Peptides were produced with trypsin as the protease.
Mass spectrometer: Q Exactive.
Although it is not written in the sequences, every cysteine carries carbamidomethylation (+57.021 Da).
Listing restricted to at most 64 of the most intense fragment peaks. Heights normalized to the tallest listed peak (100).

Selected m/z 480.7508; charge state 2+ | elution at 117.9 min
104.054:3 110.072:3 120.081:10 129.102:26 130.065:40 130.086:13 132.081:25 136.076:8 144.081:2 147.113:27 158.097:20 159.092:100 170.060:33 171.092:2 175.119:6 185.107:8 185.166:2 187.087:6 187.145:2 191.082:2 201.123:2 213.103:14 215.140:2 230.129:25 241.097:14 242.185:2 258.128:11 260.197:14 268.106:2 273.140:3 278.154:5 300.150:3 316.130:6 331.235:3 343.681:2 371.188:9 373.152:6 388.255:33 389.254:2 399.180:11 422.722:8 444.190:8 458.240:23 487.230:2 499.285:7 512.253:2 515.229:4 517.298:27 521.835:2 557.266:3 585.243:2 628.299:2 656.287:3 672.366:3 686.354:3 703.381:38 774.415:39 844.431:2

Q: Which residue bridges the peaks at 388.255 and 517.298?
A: Observed difference: 129.043. Matching residue: glutamate (E). Residue mass: 129.043.

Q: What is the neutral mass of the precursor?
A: 959.487 Da, calculated as (m/z − 1.00728) × 2.

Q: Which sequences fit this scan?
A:
  WAWEGALK, 0.99

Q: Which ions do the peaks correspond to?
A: 129.102 [y1-18], 130.086 [y1-17], 147.113 [y1], 159.092 [immonium W], 230.129 [a2], 242.185 [y2-18], 258.128 [b2], 260.197 [y2], 316.130 [WE internal], 331.235 [y3], 343.681 [y6-17^2+], 373.152 [WEG internal], 388.255 [y4], 444.190 [AWEG internal], 499.285 [y5-18], 517.298 [y5], 686.354 [y6-17], 703.381 [y6], 774.415 [y7]

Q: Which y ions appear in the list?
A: y1, y2, y3, y4, y5, y6 and y7.

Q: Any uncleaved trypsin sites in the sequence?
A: It has none.

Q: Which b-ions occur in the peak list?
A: b2.

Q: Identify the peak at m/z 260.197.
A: What appears at m/z 260.197 is y2, namely the last 2 residues (LK), charge 1+.